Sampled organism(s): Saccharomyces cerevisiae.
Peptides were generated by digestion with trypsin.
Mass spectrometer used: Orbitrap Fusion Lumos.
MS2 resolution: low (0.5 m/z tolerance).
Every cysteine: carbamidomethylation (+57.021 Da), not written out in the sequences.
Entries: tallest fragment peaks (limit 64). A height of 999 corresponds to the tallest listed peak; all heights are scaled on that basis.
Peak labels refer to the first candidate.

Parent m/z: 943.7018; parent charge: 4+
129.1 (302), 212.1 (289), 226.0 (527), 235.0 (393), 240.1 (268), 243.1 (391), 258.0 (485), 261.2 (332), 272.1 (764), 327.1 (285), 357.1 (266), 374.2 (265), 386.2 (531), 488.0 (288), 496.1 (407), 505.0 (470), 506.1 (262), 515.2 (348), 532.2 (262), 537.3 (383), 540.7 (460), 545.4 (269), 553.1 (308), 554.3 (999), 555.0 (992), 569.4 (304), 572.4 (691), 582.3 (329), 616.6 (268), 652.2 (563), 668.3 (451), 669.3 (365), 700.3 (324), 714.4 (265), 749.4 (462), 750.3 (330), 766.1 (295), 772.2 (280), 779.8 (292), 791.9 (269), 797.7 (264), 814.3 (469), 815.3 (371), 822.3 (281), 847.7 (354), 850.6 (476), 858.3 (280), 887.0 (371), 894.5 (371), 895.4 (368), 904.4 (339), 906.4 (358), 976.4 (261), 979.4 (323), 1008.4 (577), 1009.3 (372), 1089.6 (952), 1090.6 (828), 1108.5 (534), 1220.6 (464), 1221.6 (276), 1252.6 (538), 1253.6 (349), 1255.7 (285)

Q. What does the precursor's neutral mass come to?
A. The expression (m/z − 1.00728) × 4 evaluates to 3770.778 Da.

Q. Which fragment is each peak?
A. y2 at 272.1, y3 at 386.2, y4 at 515.2, y5 at 572.4, y6 at 700.3, y7 at 814.3, y9 at 1089.6, y10 at 1252.6, b2 at 235.0, b4²⁺ at 212.1, b6 at 652.2, b6²⁺ at 327.1, b7 at 766.1, b8 at 894.5, b9 at 1008.4, b9²⁺ at 505.0, b11 at 1220.6, y9²⁺ or b10-H2O²⁺ at 545.4, b9+i at 1009.3, y9+i at 1090.6, b11+i at 1221.6, y10+i at 1253.6

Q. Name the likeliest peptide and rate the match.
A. HPTSTQNQNVLLNEQFSPNNQQYFQNQGENPR (very high)

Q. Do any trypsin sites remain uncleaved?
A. No, none.

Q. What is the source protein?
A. Serine/threonine-protein kinase ATG1 (ATG1, P53104), residues 458 to 489.

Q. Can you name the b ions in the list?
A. b2, b4, b6, b7, b8, b9 and b11.